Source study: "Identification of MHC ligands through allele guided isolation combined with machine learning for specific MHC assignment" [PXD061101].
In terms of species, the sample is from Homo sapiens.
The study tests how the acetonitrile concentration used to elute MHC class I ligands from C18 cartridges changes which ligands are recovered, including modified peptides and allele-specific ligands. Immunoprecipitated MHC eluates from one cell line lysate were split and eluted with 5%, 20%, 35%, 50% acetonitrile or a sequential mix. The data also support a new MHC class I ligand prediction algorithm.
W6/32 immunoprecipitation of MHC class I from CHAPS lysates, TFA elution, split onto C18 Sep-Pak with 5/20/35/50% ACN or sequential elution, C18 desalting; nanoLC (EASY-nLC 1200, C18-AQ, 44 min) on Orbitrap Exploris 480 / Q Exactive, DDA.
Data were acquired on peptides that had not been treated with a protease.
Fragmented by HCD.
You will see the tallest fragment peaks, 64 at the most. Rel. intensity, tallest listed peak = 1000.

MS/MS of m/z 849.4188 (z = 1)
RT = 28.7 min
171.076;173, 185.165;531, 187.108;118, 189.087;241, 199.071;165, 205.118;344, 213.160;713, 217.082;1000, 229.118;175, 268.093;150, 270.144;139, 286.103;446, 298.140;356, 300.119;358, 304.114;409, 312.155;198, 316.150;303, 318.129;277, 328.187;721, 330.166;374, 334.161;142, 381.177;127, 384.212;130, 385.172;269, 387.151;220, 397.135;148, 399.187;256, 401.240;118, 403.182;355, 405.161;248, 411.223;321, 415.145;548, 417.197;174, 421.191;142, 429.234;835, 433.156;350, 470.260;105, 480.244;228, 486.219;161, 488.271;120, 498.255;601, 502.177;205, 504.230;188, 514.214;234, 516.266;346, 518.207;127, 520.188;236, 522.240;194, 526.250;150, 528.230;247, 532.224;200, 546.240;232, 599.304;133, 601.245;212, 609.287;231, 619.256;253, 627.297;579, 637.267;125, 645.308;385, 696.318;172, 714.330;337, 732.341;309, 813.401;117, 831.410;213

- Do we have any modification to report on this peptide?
  None to report.

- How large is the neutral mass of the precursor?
  848.412 Da, i.e. (m/z − 1.00728) × 1.

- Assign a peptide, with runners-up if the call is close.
  VLDTSESV
How sure: 0.99

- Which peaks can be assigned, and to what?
  m/z 217.082: int. DT
m/z 429.234: b4
m/z 328.187: b3
m/z 213.160: b2
m/z 498.255: b5-H2O
m/z 627.297: b6-H2O
m/z 185.165: a2
m/z 286.103: int. DTS-H2O
m/z 304.114: int. DTS
m/z 645.308: b6
m/z 330.166: int. LDT
m/z 300.119: int. TSE-H2O
m/z 403.182: y4-H2O
m/z 433.156: int. DTSE
m/z 516.266: b5
m/z 205.118: y2
m/z 714.330: b7-H2O
m/z 411.223: b4-H2O
m/z 732.341: b7
m/z 316.150: y3-H2O
m/z 318.129: int. TSE
m/z 619.256: y6-H2O
m/z 405.161: int. TSES
m/z 189.087: int. TS
m/z 831.410: prec-H2O
m/z 312.155: int. LDT-H2O
m/z 522.240: y5
m/z 504.230: y5-H2O
m/z 229.118: int. LD
m/z 417.197: int. LDTS
m/z 171.076: int. TS-H2O
m/z 199.071: int. DT-H2O
m/z 421.191: y4
m/z 334.161: y3
m/z 637.267: y6
m/z 488.271: a5
m/z 401.240: a4
m/z 187.108: y2-H2O